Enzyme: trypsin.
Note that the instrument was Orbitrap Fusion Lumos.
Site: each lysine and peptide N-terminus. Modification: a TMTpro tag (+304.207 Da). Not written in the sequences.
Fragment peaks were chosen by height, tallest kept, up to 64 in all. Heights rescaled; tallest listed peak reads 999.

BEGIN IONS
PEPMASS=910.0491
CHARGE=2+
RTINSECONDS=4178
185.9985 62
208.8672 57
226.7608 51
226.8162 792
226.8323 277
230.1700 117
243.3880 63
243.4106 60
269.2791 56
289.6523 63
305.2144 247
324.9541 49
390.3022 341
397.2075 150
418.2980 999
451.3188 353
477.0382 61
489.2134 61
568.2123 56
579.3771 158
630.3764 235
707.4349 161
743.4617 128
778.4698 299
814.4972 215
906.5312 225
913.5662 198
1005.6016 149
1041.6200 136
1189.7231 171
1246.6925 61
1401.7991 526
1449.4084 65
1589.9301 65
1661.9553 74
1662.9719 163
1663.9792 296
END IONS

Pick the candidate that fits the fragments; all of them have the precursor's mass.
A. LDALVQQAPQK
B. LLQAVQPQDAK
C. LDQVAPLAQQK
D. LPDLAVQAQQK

D fits best. Matches (b and y ions) = 4 for A, 3 for B, 7 for C and 14 for D.

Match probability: 99%
Assignments:
- 305.2144: whole tag
- 390.3022: a1
- 397.2075: PDLA internal
- 418.2980: b1
- 451.3188: y1
- 579.3771: y2
- 630.3764: b3
- 707.4349: y3
- 743.4617: b4
- 778.4698: y4
- 814.4972: b5
- 906.5312: y5
- 913.5662: b6
- 1005.6016: y6
- 1041.6200: b7
- 1189.7231: y8
- 1401.7991: y10